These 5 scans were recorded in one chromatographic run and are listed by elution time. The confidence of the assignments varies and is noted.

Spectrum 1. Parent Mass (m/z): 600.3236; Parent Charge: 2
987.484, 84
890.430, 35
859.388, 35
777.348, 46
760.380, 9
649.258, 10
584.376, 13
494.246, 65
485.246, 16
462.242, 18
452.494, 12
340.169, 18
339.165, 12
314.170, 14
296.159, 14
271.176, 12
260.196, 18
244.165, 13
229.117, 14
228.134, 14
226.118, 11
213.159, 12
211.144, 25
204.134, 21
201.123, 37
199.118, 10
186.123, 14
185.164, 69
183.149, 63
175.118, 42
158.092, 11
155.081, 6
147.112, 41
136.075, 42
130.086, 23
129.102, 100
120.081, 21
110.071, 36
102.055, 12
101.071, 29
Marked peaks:
mz,ion
147.11,y1 +K
204.13,y2 +G
777.35,y7
890.43,y8 +L
987.48,y9 +P
494.25,y9 2+
213.16,b2 +LV
760.38,b7
129.10,y1-H2O
130.09,y1-NH3
186.12,y2-H2O
185.16,a2
183.15,internal PL-CO
211.14,internal PL
110.07,Imm-H
First choice: LVPLAEDVHGK with a sodium ion in place of a proton (+21.982 Da) (unlocalised)
Match confidence: 90%
Protein match: Apolipoprotein A-IV (APOA4, F6RZ27)
Position in protein: 270-280

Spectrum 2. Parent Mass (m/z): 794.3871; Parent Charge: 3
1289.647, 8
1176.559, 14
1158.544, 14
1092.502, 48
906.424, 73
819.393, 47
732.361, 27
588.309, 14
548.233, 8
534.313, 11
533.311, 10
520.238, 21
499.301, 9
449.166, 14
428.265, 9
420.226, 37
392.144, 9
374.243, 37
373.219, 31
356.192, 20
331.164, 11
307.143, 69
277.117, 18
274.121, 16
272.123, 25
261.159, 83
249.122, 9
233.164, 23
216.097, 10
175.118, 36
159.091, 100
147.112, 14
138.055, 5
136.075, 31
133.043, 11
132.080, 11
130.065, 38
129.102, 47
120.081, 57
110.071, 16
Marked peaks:
mz,ion
175.12,y1 +R
373.22,y3 +PT
588.31,y5 +SQ
732.36,y7 +GS
819.39,y8 +S
906.42,y9 +S
1092.50,y10 +W
428.27,b3 +KWI
499.30,b4 +A
1176.56,b13
1289.65,b14 +I
356.19,y3-NH3
1158.54,b13-H2O
216.10,internal SQ
159.09,Imm-W
First choice: KWIAGSSGTGSGSIWSSGSSQPTR
Match confidence: 90%
Share of listed intensity explained: 42%
Peptide ends: one end was not made by the enzyme

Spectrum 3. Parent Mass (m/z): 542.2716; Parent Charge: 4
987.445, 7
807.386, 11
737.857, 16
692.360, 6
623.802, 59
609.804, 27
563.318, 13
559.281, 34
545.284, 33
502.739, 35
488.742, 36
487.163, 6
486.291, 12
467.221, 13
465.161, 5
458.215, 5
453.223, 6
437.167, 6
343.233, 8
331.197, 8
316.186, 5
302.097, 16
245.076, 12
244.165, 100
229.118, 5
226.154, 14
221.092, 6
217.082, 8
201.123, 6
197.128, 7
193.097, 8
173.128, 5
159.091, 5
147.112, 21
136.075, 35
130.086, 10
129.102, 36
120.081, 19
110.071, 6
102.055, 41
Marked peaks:
mz,ion
147.11,y1 +K
244.17,y2 +P
343.23,y3 +V
563.32,y5 +GY
692.36,y6 +E
807.39,y7 +D
467.22,b7 2+
502.74,b8 2+ +A
559.28,b9 2+ +L
623.80,b10 2+ +E
737.86,b12 2+ +LD
129.10,y1-H2O
130.09,y1-NH3
226.15,y2-H2O
458.22,b7-H2O 2+
987.45,b8-NH3
102.06,a1
193.10,internal GY-CO
197.13,internal VP
201.12,internal LD-CO
217.08,internal DE-CO
221.09,internal GY
229.12,internal LD
245.08,internal DE
302.10,internal DEG
465.16,internal DEGY
120.08,Imm-F
136.08,Imm-Y
First choice: ERRPC[Carbamidomethyl]FSALELDEGYVPK
Match confidence: 99%
Share of listed intensity explained: 78%
Protein match: Albumin (ALB, P35747)
Position in protein: 506-523
Peptide ends: one end was not made by the enzyme

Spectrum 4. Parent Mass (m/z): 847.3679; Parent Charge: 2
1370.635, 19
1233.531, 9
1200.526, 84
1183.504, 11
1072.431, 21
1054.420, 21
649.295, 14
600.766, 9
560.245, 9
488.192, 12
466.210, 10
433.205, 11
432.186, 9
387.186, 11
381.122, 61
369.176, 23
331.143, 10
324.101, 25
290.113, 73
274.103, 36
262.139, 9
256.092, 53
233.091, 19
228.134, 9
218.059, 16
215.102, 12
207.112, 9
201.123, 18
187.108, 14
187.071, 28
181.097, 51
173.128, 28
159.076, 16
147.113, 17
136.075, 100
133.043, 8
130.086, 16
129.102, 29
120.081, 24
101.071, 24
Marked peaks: none made
First choice: no confident match

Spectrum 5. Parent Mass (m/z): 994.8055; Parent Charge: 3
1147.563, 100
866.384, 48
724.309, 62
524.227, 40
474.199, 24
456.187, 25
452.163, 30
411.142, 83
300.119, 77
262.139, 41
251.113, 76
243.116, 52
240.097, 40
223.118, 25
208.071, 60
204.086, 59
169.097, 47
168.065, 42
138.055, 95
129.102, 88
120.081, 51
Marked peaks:
mz,ion
262.14,y2 +DK
866.38,y8
1147.56,y11 +PAL
251.11,b2 +[Delta:H(2)C(2)]-SH
411.14,b3 +C[Carbamidomethyl]
524.23,b4 +I
724.31,b6 +AE
129.10,y1-H2O
223.12,a2
169.10,internal PA
300.12,internal PSD
474.20,internal C[Carbamidomethyl]IAE
120.08,Imm-F
First choice: [Delta:H(2)C(2)]-SHC[Carbamidomethyl]IAEVKEDDLPSDLPALAADFAEDK
Match confidence: 40%

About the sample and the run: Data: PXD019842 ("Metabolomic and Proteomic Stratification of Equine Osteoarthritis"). The sample was sourced from Equus caballus. The sample: material: synovial fluid; extract: ProteoMiner depleted. Peptides were generated by digestion with trypsin. Instrument used: Q Exactive.